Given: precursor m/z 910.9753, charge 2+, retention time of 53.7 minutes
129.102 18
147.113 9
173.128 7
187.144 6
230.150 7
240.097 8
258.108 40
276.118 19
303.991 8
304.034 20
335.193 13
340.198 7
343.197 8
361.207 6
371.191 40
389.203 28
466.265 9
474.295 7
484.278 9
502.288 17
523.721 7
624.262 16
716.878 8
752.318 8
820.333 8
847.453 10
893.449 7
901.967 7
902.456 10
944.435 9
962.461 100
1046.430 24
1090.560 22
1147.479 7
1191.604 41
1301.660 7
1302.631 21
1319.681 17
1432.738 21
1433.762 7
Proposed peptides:
  SSTLLQTKPLQC[Carbamidomethyl]ESTK 0.99
Calculated monoisotopic mass: 1819.9350 Da; Mass error: +0.6 ppm; Matched intensity: 75%; Backbone bonds with an ion: 10 of 15; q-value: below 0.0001; Protein's organism: Helicobacter cinaedi; Neutral mass: 1819.936 Da
Fragment matches: 962.46 (y8) | 1191.60 (y10) | 371.19 (b4-H2O) | 258.11 (b3-H2O) | 389.20 (b4) | 1090.56 (y9) | 1302.63 (y11-NH3) | 1432.74 (y12) | 276.12 (b3) | 129.10 (y1-H2O) | 502.29 (b5) | 624.26 (y5) | 335.19 (y3) | 902.46 (p-NH3 2+) | 484.28 (b5-H2O) | 147.11 (y1) | 752.32 (y6) | 343.20 (internal LQT) | 716.88 (y12 2+) | 901.97 (p-H2O 2+) | 474.30 (a5) | 1301.66 (y11-H2O) | 230.15 (y2-H2O) | 361.21 (a4)

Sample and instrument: Taxonomy: Helicobacter cinaedi CCUG 18818 = ATCC BAA-847. Sample details: strain: ATCC BAA-847. Digestion of the proteins employed trypsin. Measurements were performed with Q Exactive HF as the instrument.